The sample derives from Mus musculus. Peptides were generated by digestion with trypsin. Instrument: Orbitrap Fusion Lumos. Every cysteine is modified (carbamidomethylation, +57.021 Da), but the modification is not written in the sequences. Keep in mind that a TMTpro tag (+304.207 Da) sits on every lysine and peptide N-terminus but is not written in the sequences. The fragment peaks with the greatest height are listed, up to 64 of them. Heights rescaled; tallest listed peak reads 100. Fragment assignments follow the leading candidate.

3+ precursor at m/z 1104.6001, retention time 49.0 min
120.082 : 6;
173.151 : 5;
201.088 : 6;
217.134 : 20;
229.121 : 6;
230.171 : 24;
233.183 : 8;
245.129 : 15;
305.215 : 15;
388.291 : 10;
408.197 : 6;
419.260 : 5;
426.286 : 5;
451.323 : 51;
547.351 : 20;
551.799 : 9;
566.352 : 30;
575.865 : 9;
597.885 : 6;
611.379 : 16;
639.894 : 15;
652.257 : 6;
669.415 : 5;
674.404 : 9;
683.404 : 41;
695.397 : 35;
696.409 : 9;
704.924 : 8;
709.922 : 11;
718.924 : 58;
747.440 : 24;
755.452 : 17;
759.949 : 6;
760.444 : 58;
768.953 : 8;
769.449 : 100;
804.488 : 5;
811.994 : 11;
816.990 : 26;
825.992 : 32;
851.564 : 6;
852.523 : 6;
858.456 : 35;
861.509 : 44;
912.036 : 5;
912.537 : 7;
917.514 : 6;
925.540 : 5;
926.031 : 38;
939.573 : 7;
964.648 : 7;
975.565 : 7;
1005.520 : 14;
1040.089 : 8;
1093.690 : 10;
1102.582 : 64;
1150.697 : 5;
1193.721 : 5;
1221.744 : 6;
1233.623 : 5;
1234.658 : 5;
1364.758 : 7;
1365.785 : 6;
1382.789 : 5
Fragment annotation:
  120.082 imm(F)
  201.088 internal-AE
  217.134 internal-PF-CO
  229.121 internal-EV
  245.129 internal-PF
  305.215 cleaved tag
  408.197 internal-PFY
  419.260 b1
  426.286 b2^2
  451.323 y1
  547.351 b4^2
  551.799 y6^2
  566.352 y2
  575.865 b5^2
  611.379 b6^2
  639.894 b7^2
  674.404 b8-H2O^2
  683.404 b8^2
  695.397 y3
  709.922 b9-H2O^2
  718.924 b9^2
  760.444 b10-H2O^2
  769.449 b10^2
  816.990 b11-H2O^2
  825.992 b11^2
  851.564 b2
  858.456 y4
  861.509 b12^2
  917.514 b13-NH3^2
  926.031 b13^2
  964.648 b3
  975.565 b14^2
  1005.520 y5
  1040.089 b15^2
  1093.690 b4
  1102.582 y6
  1221.744 b6
  1233.623 y7
Putative peptide: NKLEGAGSATIAEVEMPFYEDK
Confidence in the match: 99%
Modifications: only the fixed ones | Chemical formula: C129[13C]21H238N28[15N]6O46S | Calculated monoisotopic mass: 3310.7577 Da | Intensity explained: 80% | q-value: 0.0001 | Organism: Mus musculus | Neutral mass: 3310.778 Da